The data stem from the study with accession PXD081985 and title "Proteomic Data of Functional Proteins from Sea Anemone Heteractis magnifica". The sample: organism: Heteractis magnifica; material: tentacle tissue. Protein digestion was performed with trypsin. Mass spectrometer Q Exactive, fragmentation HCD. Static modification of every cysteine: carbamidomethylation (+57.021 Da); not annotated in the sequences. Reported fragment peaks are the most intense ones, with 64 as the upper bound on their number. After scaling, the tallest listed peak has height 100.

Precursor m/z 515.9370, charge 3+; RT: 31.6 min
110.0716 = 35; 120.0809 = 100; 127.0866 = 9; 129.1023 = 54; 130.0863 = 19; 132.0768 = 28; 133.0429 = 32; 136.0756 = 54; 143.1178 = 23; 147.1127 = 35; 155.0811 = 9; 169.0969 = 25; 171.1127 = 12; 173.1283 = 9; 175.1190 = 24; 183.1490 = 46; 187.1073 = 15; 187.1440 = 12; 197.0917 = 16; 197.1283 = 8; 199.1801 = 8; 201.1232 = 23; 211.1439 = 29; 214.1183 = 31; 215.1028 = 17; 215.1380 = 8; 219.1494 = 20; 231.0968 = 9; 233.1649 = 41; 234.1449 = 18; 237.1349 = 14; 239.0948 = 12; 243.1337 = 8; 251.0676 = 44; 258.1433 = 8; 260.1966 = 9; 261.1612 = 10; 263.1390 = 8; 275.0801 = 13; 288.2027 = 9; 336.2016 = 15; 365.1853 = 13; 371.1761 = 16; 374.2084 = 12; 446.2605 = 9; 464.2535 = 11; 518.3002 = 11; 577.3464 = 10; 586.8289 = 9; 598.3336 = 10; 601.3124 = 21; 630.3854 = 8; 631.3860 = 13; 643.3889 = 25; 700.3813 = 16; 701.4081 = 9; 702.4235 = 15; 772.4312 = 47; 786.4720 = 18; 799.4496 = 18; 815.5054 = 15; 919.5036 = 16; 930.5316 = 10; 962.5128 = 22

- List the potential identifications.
  VNCPLYVVHVMSK (prob. 99%)

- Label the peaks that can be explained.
  y1 147.1127
y2 234.1449
y3 365.1853
y4 464.2535
y5 601.3124
y6 700.3813
y7 799.4496
y8 962.5128
y10 2+ 586.8289
b2 214.1183
y1-H2O 129.1023
y1-NH3 130.0863
b2-NH3 197.0917
int. VVH 336.2016
int. CPL 371.1761
int. PLY 374.2084
immonium H 110.0716
immonium C(cam) 133.0429
immonium Y 136.0756